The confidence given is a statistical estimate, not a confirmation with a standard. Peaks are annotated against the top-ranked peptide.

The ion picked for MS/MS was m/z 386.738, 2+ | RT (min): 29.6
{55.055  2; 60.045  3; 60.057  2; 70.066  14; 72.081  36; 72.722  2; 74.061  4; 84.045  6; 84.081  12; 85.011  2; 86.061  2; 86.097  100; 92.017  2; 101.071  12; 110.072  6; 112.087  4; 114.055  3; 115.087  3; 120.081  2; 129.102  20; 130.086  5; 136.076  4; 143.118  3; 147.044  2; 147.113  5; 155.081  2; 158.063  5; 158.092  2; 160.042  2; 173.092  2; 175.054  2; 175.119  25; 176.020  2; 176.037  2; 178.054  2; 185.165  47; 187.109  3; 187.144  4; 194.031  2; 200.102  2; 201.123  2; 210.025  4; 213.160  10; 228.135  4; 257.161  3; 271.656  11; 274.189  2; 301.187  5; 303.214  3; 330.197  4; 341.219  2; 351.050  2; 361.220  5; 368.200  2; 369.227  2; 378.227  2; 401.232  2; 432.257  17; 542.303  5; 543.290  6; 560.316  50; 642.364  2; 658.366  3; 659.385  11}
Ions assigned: 175.12: y1 | 274.19: y2 | 361.22: y3 | 432.26: y4 | 560.32: y5 | 659.39: y6 | 330.20: y6^2 | 213.16: b2 | 341.22: b3 | 158.09: y1-NH3 | 257.16: y2-NH3 | 542.30: y5-H2O | 543.29: y5-NH3 | 271.66: y5-H2O^2 | 642.36: y6-NH3 | 185.17: a2 | 378.23: parent-NH3^2 | 187.11: int(SV) | 200.10: int(QA) | 228.14: int(VQ) | 60.05: S immonium | 72.08: V immonium | 84.05: Q-NH3 immonium | 86.10: L/I immonium | 101.07: Q immonium | 112.09: R-NH3 immonium
Peptide: IVQASVR
Est. probability: 0.99
Could also be: none close
Modified residues: none
Calculated monoisotopic mass: 771.4603 Da
Explained intensity: 72%
Bond coverage: 6 of 6
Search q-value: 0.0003

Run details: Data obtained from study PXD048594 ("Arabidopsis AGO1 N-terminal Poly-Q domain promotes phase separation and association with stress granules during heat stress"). Sample from Arabidopsis thaliana. Protease for the digest: trypsin. These spectra were measured on Q Exactive Plus.